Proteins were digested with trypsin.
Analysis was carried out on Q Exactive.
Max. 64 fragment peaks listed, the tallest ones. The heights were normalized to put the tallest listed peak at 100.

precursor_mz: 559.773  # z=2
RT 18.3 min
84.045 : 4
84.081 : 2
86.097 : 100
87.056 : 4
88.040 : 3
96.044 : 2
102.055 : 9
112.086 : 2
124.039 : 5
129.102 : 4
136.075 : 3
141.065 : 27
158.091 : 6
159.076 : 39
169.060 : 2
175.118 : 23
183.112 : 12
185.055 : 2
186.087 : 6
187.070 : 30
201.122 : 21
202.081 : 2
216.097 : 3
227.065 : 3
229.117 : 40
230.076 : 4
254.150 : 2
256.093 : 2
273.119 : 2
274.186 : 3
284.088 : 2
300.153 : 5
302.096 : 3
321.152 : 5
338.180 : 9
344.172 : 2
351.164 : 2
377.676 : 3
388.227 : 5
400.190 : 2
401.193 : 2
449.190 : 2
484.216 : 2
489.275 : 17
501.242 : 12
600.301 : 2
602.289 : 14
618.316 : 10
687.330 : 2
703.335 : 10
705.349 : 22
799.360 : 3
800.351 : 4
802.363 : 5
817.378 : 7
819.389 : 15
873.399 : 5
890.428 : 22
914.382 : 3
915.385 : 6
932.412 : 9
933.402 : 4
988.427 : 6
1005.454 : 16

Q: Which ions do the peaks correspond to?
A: 175.12: y1 +R, 274.19: y2 +V, 388.23: y3 +N, 489.28: y4 +T, 618.32: y5 +E, 705.35: y6 +S, 819.39: y7 +N, 890.43: y8 +A, 1005.45: y9 +D, 229.12: b2 +ID, 300.15: b3 +A, 158.09: y1-NH3, 600.30: y5-H2O, 344.17: y6-H2O²⁺, 802.36: y7-NH3, 401.19: y7-H2O²⁺, 873.40: y8-NH3, 988.43: y9-NH3, 201.12: a2, 186.09: internal AN, 202.08: internal NS, 216.10: internal TN, 273.12: internal ANS, 84.05: imm E-H2O, 86.10: imm L/I, 87.06: imm N, 88.04: imm D, 102.06: imm E, 112.09: imm R-NH3

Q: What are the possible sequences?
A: IDANSETNVR [0.99]
Further peaks fit a co-eluting peptide: GEDNTTYYR (2+), giving 187.07: b2, 302.10: b3, 338.18: y2, 501.24: y3, 602.29: y4, 703.34: y5, 817.38: y6, 932.41: y7